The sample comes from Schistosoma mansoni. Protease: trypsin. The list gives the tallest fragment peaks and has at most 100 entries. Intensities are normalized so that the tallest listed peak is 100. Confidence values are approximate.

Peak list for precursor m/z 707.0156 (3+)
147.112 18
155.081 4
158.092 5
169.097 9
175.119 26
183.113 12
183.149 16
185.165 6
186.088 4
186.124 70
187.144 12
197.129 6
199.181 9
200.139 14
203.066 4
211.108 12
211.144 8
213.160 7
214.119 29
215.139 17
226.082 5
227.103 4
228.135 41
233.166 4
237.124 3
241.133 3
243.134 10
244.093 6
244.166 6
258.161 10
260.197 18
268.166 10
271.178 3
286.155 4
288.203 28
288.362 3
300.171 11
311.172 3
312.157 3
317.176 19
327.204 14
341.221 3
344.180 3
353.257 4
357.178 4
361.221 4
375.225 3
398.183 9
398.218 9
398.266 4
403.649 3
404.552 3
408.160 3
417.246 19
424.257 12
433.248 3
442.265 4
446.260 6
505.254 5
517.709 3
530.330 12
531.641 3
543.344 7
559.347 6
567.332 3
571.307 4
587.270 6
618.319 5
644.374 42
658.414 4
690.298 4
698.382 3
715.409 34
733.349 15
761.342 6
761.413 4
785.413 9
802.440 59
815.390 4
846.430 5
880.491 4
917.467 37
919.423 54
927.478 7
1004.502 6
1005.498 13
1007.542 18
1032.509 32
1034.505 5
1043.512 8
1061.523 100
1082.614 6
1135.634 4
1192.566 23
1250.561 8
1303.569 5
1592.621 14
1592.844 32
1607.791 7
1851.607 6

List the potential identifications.
LNITLENEMGSDSANIELR
How sure: secure

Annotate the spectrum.
175.119: y1, 288.203: y2, 417.246: y3, 530.330: y4, 644.374: y5, 715.409: y6, 802.440: y7, 917.467: y8, 1004.502: y9, 1061.523: y10, 1192.566: y11, 228.135: b2, 341.221: b3, 442.265: b4, 927.478: b8, 158.092: y1-NH3, 271.178: y2-NH3, 698.382: y6-NH3, 785.413: y7-NH3, 1043.512: y10-H2O, 211.108: b2-NH3, 424.257: b4-H2O, 200.139: a2, 186.088: internal AN, 187.144: internal IT-CO, 197.129: internal IT-H2O, 203.066: internal SD, 215.139: internal IT, 226.082: internal EN-H2O, 243.134: internal LE, 244.093: internal EN, 344.180: internal TLE, 357.178: internal LEN

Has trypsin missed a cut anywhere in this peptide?
It has none.

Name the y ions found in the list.
y1, y2, y3, y4, y5, y6, y7, y8, y9, y10 and y11.

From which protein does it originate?
non-specific serine/threonine protein kinase (A0A5K4ELN3), residues 5255 to 5273 (shared; other genes: 1).

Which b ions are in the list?
b2, b3, b4 and b8.